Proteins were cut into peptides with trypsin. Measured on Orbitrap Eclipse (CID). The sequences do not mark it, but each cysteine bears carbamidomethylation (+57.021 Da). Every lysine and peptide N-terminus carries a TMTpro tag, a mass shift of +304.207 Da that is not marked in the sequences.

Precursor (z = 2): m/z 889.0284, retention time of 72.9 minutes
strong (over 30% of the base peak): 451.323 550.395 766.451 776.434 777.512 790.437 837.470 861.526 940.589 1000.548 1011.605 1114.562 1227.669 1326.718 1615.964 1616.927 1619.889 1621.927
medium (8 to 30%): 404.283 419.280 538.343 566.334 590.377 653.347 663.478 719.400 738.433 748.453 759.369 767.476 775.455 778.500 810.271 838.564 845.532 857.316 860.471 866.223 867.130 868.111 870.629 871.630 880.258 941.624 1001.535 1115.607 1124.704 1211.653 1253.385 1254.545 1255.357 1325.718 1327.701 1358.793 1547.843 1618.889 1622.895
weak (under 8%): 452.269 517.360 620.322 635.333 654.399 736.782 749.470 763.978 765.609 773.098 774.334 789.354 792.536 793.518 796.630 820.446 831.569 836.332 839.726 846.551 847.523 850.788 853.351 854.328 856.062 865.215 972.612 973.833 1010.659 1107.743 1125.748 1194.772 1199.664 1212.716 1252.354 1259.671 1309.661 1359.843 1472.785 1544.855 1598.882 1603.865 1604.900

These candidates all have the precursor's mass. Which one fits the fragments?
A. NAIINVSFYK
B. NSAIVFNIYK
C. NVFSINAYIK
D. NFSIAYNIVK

Pick D, NFSIAYNIVK.

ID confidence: very strong
Fragment ions:
451.32: y1
550.40: y2
663.48: y3
777.51: y4
940.59: y5
1011.61: y6
1124.70: y7
1358.79: y9
566.33: b2
653.35: b3
766.45: b4
837.47: b5
1000.55: b6
1114.56: b7
1227.67: b8
1326.72: b9
635.33: b3-18
748.45: b4-18
820.45: b5-17
1309.66: b9-17
538.34: a2
1199.66: a8
1001.54: b6 13C
1327.70: b9 13C